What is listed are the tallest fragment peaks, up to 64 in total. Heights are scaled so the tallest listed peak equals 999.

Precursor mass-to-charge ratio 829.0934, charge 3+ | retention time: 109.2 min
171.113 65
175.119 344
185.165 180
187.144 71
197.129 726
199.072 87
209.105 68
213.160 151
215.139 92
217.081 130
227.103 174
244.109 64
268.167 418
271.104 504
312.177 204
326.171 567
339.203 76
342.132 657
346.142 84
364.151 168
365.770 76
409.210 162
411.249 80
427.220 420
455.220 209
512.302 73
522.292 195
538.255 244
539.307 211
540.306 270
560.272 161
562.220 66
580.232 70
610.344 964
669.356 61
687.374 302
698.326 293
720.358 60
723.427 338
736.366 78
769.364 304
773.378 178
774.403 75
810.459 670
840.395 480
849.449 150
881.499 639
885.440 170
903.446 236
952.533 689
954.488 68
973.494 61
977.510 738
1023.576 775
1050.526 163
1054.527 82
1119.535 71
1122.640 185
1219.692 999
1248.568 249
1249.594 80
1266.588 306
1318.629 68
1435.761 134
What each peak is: y1 at 175.119; y2 at 312.177; y3 at 411.249; y4 at 539.307; y5 at 610.344; y6 at 723.427; y7 at 810.459; y8 at 881.499; y9 at 952.533; y10 at 1023.576; y11 at 1122.640; y12 at 1219.692; y14 at 1435.761; y18^2 at 973.494; b2 at 197.129; b3 at 326.171; b4 at 427.220; b5 at 540.306; b6 at 687.374; b7 at 774.403; b8 at 903.446; b9 at 1050.526; b11 at 1266.588; b4-H2O at 409.210; b5-H2O at 522.292; b6-H2O at 669.356; b8-H2O at 885.440; b10-H2O at 1119.535; b11-H2O at 1248.568; internal VA at 171.113; internal TL-CO at 187.144; internal SE-H2O at 199.072; internal TL at 215.139; internal SE at 217.081; internal EP at 227.103; internal PVA at 268.167; internal PVAA at 339.203; internal FSE-H2O at 346.142; internal FSE at 364.151
Sequence: PVETLFSEFSEPVAAASIAQVHR
P(correct): 99%
Modifications: none; Monoisotopic mass: 2484.2649 Da; Mass error: -2.6 ppm; Cleavages seen: 20 of 22; Protein: 2-octaprenylphenol hydroxylase (Pden_4510, A1BAN0); Protein positions: 120-142; Measured neutral mass: 2484.258 Da; Residues the ladder does not order: P1-V2, S10-E11

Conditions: Sampled organism(s): Paracoccus denitrificans PD1222. Experimental condition: strain: PD1222; material: cells; time: mid-exponential phase; extract: SDS lysate, tryptic peptides (SP3). Cleavage enzyme: trypsin. The data come from Q Exactive.